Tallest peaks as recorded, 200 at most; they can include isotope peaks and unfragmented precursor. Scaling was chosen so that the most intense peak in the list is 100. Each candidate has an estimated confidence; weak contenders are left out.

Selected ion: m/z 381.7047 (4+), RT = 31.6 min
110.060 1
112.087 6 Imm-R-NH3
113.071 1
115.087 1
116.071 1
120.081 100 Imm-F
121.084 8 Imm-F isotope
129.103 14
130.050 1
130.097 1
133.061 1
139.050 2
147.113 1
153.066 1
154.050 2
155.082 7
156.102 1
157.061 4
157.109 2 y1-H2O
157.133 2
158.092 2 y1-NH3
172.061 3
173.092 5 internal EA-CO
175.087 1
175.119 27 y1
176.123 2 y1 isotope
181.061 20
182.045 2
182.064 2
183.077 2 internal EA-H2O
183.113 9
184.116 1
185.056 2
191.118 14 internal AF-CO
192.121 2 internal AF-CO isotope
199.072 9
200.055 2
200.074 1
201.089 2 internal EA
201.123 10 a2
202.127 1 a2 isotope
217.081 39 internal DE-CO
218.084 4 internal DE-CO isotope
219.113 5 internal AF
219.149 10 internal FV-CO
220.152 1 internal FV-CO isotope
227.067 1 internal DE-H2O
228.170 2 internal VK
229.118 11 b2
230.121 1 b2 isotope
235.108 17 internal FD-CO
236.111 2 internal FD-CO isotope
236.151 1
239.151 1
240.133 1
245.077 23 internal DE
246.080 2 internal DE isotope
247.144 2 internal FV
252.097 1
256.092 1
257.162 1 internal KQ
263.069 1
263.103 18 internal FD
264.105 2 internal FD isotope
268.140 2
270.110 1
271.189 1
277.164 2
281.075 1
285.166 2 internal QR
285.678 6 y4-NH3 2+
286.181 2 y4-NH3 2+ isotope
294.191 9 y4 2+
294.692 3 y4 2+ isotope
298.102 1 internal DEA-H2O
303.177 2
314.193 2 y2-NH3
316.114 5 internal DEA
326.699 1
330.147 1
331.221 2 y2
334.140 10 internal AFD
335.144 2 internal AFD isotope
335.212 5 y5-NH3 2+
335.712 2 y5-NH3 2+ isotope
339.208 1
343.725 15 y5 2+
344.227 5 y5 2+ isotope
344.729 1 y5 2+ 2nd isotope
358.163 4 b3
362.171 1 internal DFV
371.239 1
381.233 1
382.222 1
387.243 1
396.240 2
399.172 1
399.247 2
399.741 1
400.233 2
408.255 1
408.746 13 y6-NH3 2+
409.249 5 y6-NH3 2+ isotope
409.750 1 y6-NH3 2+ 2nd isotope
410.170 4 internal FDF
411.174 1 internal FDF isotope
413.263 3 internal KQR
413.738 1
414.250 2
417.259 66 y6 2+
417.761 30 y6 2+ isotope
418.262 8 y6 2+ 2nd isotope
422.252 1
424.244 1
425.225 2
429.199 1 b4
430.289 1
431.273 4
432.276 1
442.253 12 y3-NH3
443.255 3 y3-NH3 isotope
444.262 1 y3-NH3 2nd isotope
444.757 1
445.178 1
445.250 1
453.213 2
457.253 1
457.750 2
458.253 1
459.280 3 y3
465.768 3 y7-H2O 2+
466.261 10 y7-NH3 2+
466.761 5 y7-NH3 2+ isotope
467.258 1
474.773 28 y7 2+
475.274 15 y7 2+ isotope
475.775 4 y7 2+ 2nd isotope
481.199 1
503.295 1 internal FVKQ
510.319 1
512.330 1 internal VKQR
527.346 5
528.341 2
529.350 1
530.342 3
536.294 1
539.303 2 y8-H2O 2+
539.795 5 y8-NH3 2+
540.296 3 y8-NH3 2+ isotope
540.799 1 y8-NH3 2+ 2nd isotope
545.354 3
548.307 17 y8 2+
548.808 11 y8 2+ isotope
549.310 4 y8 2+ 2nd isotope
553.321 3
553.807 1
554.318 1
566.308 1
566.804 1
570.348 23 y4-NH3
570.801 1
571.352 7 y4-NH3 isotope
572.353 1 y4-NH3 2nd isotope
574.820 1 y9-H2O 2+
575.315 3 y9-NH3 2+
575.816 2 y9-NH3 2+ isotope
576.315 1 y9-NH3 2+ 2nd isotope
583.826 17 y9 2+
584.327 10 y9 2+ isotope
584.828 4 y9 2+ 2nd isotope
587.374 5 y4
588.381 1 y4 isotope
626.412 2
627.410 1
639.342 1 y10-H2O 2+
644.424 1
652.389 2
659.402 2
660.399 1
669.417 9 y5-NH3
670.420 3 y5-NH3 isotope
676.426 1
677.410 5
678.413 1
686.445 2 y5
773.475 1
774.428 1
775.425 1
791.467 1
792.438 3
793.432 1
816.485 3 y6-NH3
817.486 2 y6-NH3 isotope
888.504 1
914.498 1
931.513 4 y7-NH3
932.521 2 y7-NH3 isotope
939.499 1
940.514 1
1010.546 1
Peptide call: LDEAFDFVKQRR
Confidence: very high, 99%
Molecular formula: C68H106N20O20; Calculated monoisotopic mass: 1522.7892 Da; Share of listed intensity explained: 79%; Bonds covered: 10 of 11; Precursor neutral mass: 1522.790 Da; Order not shown by the fragments: L1-D2

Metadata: Conditions of this sample: run type: standard. Which fragmentation method? HCD. Origin: chemical peptide synthesis.